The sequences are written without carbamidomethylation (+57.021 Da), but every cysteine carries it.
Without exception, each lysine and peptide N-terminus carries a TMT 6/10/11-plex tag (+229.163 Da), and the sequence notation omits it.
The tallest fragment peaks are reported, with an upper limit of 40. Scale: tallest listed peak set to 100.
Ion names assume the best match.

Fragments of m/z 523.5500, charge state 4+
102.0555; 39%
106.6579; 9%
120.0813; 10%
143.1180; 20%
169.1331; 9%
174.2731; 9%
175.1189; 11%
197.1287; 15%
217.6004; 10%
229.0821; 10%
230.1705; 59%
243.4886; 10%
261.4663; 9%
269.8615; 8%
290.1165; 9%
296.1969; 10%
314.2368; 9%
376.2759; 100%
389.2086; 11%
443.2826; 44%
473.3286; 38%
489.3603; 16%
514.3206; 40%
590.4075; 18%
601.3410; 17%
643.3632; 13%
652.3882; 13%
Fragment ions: 376.2759 y1 +K, 489.3603 y2 +I, 590.4075 y3 +T, 443.2826 b2 +VN, 514.3206 b3 +A, 643.3632 b4 +E, 102.0555 immonium E, 230.1705 tag ion
Potential peptides:
1) VNAESTENNSLLTIK (confidence 0.90)
Precursor error: +4.0 ppm
Matched intensity: 58%
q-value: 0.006
Protein: Titin (Ttn, A2ASS6)
Position in protein: 23983-23997
Protein's organism: Mus musculus
Order not shown by the fragments: V1-N2, S5-L12

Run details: The sample is from Mus musculus. Recorded for this sample: material: skeletal muscle. enzyme=trypsin. What were the spectra measured on? Q Exactive HF.